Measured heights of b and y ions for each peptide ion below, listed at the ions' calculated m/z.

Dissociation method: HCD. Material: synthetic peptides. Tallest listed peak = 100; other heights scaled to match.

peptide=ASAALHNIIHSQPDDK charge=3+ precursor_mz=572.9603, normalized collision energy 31
147.11  27% (y1)
159.08  25% (b2)
230.11  26% (b3)
262.14  100% (y2)
301.15  30% (b4)
333.17  1% (b7(2+))
377.17  4% (y3)
413.69  25% (y7(2+))
414.23  4% (b5)
470.23  6% (y8(2+))
474.22  62% (y4)
514.79  12% (b10(2+))
526.77  2% (y9(2+))
551.29  8% (b6)
558.30  11% (b11(2+))
583.79  16% (y10(2+))
602.28  2% (y5)
622.33  17% (b12(2+))
652.32  82% (y11(2+))
665.34  15% (b7)
689.31  42% (y6)
708.87  31% (y12(2+))
728.37  36% (b14(2+))
744.38  32% (y13(2+))
778.42  30% (b8)
779.90  44% (y14(2+))
785.88  11% (b15(2+))
823.42  15% (y15(2+))
826.37  40% (y7)
891.50  27% (b9)
939.45  17% (y8)
1052.54  9% (y9)
1166.58  17% (y10)

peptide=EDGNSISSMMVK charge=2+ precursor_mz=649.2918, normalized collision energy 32
147.11  39% (y1)
245.08  12% (b2)
246.18  25% (y2)
302.10  4% (b3)
377.22  21% (y3)
416.14  3% (b4)
503.17  3% (b5)
508.26  10% (y4)
584.77  1% (y11(2+))
595.29  20% (y5)
682.33  100% (y6)
795.41  31% (y7)
882.44  30% (y8)
996.49  5% (y9)
1053.51  12% (y10)

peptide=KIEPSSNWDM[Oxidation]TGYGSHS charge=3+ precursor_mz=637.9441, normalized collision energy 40
106.05  11% (y1)
242.19  9% (b2)
243.11  100% (y2)
330.14  22% (y3)
371.23  46% (b3)
387.16  58% (y4)
550.23  27% (y5)
607.25  59% (y6)
642.35  9% (b6)
708.29  35% (y7)
756.39  31% (b7)
855.33  8% (y8)
970.36  8% (y9)
1057.49  11% (b9)

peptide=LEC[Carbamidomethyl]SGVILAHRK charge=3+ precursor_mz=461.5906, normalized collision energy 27
147.11  1% (y1)
243.13  23% (b2)
256.16  1% (y4(2+))
303.21  3% (y2)
312.70  5% (y5(2+))
369.24  4% (y6(2+))
403.16  3% (b3)
440.27  7% (y3)
447.29  8% (y8(2+))
490.80  19% (y9(2+))
511.31  18% (y4)
547.22  1% (b5)
570.82  100% (y10(2+))
624.39  21% (y5)
635.34  49% (y11(2+))
646.29  4% (b6)
737.48  15% (y6)
759.37  2% (b7)
836.55  2% (y7)
893.57  5% (y8)
980.60  4% (y9)

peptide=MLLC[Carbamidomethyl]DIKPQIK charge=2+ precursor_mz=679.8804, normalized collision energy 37
147.11  12% (y1)
245.13  56% (b2)
260.20  13% (y2)
358.22  9% (b3)
363.75  1% (y6(2+))
388.26  3% (y3)
421.26  1% (y7(2+))
485.31  100% (y4)
501.28  14% (y8(2+))
518.25  1% (b4)
557.82  7% (y9(2+))
613.40  17% (y5)
633.27  4% (b5)
726.49  12% (y6)
746.36  1% (b6)
841.51  14% (y7)
874.45  1% (b7)
971.51  1% (b8)
1001.54  18% (y8)
1099.56  1% (b9)
1114.63  10% (y9)
1227.71  1% (y10)